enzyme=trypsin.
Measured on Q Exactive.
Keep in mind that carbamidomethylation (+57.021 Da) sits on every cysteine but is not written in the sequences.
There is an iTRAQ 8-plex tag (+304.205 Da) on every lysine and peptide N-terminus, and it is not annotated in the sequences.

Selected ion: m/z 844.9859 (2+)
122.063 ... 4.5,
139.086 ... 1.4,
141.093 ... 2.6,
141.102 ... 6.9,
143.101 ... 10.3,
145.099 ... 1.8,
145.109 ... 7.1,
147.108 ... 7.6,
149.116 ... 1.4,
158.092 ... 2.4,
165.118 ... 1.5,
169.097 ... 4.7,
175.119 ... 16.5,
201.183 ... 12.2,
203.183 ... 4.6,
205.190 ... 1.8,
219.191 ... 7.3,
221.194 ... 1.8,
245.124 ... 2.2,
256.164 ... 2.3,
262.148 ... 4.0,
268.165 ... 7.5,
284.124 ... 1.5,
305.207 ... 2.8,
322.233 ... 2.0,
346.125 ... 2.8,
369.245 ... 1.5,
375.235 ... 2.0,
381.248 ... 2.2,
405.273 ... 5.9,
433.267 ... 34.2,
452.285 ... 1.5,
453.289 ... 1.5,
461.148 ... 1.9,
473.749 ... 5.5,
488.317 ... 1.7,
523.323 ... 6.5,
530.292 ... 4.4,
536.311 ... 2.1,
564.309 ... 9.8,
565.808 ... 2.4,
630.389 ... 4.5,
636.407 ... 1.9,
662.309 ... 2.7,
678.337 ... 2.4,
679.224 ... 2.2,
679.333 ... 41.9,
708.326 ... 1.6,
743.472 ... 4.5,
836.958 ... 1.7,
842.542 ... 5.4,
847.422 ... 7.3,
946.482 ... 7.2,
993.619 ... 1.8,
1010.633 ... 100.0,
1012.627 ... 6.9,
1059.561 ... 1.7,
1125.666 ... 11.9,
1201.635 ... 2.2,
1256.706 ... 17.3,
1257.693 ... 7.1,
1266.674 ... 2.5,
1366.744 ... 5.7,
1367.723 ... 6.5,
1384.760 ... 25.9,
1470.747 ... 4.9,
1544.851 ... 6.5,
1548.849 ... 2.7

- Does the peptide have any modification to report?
  Modifications to report: none.

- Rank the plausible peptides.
  QMDPAVIAAIISR
Probability: 0.99

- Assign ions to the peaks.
  - y1+, 175.119
- y2+, 262.148
- y3+, 375.235
- y4+, 488.317
- y6+, 630.389
- y7+, 743.472
- y8+, 842.542
- y10+, 1010.633
- y11+, 1125.666
- y12+, 1256.706
- b1+, 433.267
- b2+, 564.309
- b3+, 679.333
- b5+, 847.422
- b6+, 946.482
- b7+, 1059.561
- b9+, 1201.635
- y1-NH3+, 158.092
- y2-NH3+, 245.124
- y10-NH3+, 993.619
- b3-NH3+, 662.309
- a1+, 405.273
- a2+, 536.311
- PA-CO internal, 141.102
- PA internal, 169.097
- IAA internal, 256.164
- PAV internal, 268.165
- DPA internal, 284.124
- IAAI internal, 369.245
- PAVI internal, 381.248
- PAVIA internal, 452.285
- PAVIAA internal, 523.323

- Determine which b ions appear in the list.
  b1, b2, b3, b5, b6, b7 and b9.

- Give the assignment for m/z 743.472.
  That's y7+ at m/z 743.472, in other words the last 7 residues (IAAIISR), charge 1+.